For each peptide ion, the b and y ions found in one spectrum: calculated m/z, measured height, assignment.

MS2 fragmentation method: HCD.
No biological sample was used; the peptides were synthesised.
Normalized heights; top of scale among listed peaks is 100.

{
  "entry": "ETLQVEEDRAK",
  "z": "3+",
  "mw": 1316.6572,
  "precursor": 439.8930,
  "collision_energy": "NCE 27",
  "masses": [423.719,487.749,544.291,374.185,747.363,618.321,846.432,489.278,374.251,309.664,594.815,245.143,231.098,147.113,187.629,472.240,218.150,974.490,829.394,571.309],
  "heights": [100,45,35,32,20,19,10,10,9,8,5,5,4,4,2,2,2,1,1,1],
  "assignment": ["y7++","y8++","y9++","y6++","y6","y5","y7","y4","y3","y5++","y10++","y4++","b2","y1","y3++","b4","y2","y8","b7","b5"]
}

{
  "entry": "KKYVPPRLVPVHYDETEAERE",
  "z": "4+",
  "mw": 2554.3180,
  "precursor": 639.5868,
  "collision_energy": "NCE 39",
  "masses": [129.102,978.401,1141.464,863.374,734.332,1019.005,504.241,639.765,148.060,304.162,633.284,257.197,589.874,541.348,1068.540,970.479,679.673,639.408,519.329,1278.523,767.050,435.271,420.261,737.826,707.938,433.204],
  "heights": [100,49,38,33,29,25,23,15,15,12,11,10,8,8,6,5,5,5,4,4,4,3,3,3,3,3],
  "assignment": ["b2++","y8","y9","y7","y6","y17++","y4","y10++","y1","y2","y5","b2","b10++","b9++","y18++","y16++","y17+++","b11++","b4","y10","y19+++","b7++","b3","y12++","b12++","y3"]
}

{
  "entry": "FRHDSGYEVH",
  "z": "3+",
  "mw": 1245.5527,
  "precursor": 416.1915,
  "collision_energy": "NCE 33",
  "masses": [156.077,278.635,255.145,304.177,700.316,441.236,221.121,556.263,322.151,384.188,350.662,992.422,863.379,604.273,547.251,432.193,496.715,691.305,274.129,643.295,550.249,806.332,472.199],
  "heights": [100,18,18,17,16,14,10,10,10,8,8,7,6,6,5,4,4,3,2,2,1,1,1],
  "assignment": ["y1","b4++","y2","b2","b6","b3","b3++","b4","b5++","y3","b6++","b8","b7","y5","y4","b7++","b8++","y6","y4++","b5","y9++","y7","y8++"]
}

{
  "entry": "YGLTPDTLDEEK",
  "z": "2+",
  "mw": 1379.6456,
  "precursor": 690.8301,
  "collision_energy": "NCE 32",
  "masses": [946.436,221.092,334.176,1047.484,473.722,734.357,435.224,520.225,849.384,524.246,1217.590,405.198,276.155,633.309,147.113,1160.568,647.304,532.277,976.462],
  "heights": [100,40,21,20,20,16,15,12,10,9,7,6,6,5,4,3,1,1,1],
  "assignment": ["y8","b2","b3","y9","y8++","y6","b4","y4","y7","y9++","y11","y3","y2","y5","y1","y10","b6","b5","b9"]
}

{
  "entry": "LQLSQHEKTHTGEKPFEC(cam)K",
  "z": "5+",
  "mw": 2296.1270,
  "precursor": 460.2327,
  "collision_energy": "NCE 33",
  "masses": [680.307,340.657,307.143,648.307,576.611,242.150,583.254,548.261,147.113,436.186,616.790,667.314,497.737,795.883,864.412,411.529,994.466,404.705,808.402,731.361,487.910,619.297,497.251,745.373,445.212,1095.514,530.924,686.002,454.237,937.445,365.843],
  "heights": [100,76,61,45,44,40,36,35,17,15,13,13,11,10,10,10,9,8,7,7,6,6,6,6,6,6,6,5,3,3,3],
  "assignment": ["y5","y5++","y2","y16+++","y14+++","b2","y4","y9++","y1","y3","y10++","y11++","y8++","y13++","y14++","y10+++","y8","y6++","y6","y12++","y12+++","y15+++","b13+++","b13++","y11+++","y9","y13+++","y17+++","b12+++","y7","y9+++"]
}

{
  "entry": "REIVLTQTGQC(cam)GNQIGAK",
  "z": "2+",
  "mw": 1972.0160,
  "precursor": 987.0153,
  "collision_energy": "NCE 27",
  "masses": [275.171,793.391,611.388,1698.859,1126.621,388.255,498.303,840.494,941.541,1133.537,712.435,1585.775,1457.717,1362.643,847.409,1286.652,849.933,998.563,1032.489,1475.727,687.378,147.113,399.235,1343.674,218.150,913.963,1755.881,1574.796,516.314,1826.918,738.367,1261.595,878.444,729.362,630.357,286.151],
  "heights": [100,96,82,71,60,60,56,52,51,45,42,37,36,36,32,31,28,27,27,27,23,23,22,20,17,16,15,15,13,12,11,11,10,10,9,8],
  "assignment": ["y3","b14++","b5","b15","b10","y4","b4","b7","b8","y11","b6","b14","b13","y13","y8","b11","b15++","b9","y10","y14","y7","y1","b3","b12","y2","b17++","b16","y15","y5","b17","y14++","y12","b16++","b13++","y6","b2"]
}

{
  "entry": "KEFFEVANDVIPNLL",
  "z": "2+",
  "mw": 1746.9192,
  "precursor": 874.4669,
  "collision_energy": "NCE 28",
  "masses": [456.282,1292.652,1179.568,569.366,780.393,808.920,245.186,1080.500,681.324,359.229,851.430,752.378,540.753,590.288,552.282,965.473,405.213,646.830,258.145,695.356,968.541,132.102,1067.609,668.434,483.240,426.219],
  "heights": [100,18,8,5,5,4,3,3,2,2,2,2,2,1,1,1,1,1,1,1,1,1,1,1,1,1],
  "assignment": ["y4","b11","b10","y5","b6","b14++","y2","b9","b5","y3","b7","b13++","b9++","b10++","b4","b8","b3","b11++","b2","b12++","y9","y1","y10","y6","b8++","b7++"]
}

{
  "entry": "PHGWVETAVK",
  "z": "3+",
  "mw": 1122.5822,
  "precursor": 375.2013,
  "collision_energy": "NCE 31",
  "masses": [235.119,147.113,418.266,478.220,246.181,547.309,292.140,317.218,577.288,239.614,706.331,646.377,209.637],
  "heights": [100,94,90,90,73,69,45,42,40,26,8,6,5],
  "assignment": ["b2","y1","y4","b4","y2","y5","b3","y3","b5","b4++","b6","y6","y4++"]
}